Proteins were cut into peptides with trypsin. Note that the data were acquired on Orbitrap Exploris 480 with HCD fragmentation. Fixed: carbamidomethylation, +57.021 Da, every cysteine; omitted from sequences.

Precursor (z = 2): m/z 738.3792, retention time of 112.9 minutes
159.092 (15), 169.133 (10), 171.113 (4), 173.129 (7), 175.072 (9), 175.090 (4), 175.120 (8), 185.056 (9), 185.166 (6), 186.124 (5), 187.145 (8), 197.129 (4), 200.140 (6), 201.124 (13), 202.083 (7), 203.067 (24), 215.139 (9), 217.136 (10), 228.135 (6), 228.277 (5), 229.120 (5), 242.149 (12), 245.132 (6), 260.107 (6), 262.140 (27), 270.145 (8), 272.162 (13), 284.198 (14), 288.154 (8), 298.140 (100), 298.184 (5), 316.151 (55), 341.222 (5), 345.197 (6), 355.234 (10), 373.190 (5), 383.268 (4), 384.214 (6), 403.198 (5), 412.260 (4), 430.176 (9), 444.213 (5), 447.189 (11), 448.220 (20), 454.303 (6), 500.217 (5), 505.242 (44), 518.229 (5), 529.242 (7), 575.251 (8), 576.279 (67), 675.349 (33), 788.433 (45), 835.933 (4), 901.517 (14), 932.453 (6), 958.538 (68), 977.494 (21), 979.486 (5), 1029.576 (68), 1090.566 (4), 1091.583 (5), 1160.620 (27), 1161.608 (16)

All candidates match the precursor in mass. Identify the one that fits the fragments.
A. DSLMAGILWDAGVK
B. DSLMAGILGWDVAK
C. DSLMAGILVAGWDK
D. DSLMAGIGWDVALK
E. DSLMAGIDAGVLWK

C
Matches among the b and y ions: 11 for A, 11 for B, 15 for C, 10 for D and 10 for E.

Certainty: confident
Peak labels: 298.140 (b3-H2O); 1029.576 (y10); 958.538 (y9); 576.279 (y5); 316.151 (b3); 788.433 (y7); 505.242 (y4); 675.349 (y6); 1160.620 (y11); 262.140 (y2); 203.067 (b2); 448.220 (y3); 159.092 (W immonium); 284.198 (internal GIL); 901.517 (y8); 201.124 (internal SL); 242.149 (internal AGI); 447.189 (b4); 355.234 (internal AGIL); 217.136 (internal LM-CO); 175.072 (a2); 430.176 (internal AGWD); 185.056 (b2-H2O); 575.251 (b6); 288.154 (a3); 173.129 (internal SL-CO); 245.132 (internal LM); 260.107 (internal MAG); 228.135 (internal VAG); 518.229 (b5); 341.222 (internal LVAG); 500.217 (b5-H2O); 373.190 (internal LMAG); 383.268 (internal GILV); 171.113 (internal GI)